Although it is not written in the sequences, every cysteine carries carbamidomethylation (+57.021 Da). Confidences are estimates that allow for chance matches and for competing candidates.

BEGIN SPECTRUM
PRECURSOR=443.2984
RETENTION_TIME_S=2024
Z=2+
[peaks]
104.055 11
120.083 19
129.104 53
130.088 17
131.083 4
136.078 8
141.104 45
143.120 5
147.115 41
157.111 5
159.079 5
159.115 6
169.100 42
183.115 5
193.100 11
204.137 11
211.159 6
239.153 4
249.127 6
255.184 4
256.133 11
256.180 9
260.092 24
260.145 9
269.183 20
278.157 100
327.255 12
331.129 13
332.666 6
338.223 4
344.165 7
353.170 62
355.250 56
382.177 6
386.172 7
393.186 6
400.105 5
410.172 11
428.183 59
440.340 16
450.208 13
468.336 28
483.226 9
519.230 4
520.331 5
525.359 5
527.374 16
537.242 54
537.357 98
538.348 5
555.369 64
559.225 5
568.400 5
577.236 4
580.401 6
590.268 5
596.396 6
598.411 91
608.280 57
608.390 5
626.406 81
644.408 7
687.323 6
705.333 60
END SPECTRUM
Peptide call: KIVIIDGK
Posterior probability: 90%
Alternative assignments: n/a
Modifications: none
Elemental formula: C41H76N10O11
Calculated mass: 884.5695 Da
Precursor mass error: +14.4 ppm
Share of listed intensity explained: 5%
Taxon: Carnobacterium divergens
Neutral mass: 884.582 Da
Order not shown by the fragments: K1-I2, V3-D6
Peak annotations: {"147.115": "y1", "204.137": "y2", "644.408": "y6", "130.088": "y1-NH3"}

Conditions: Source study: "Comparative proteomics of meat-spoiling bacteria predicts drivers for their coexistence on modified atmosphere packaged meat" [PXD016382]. The sample: material: bacterial cells; medium: meat simulation medium; time: exponential growth phase. Proteolytic enzyme: trypsin. Instrument: Q Exactive HF-X; fragmentation: HCD.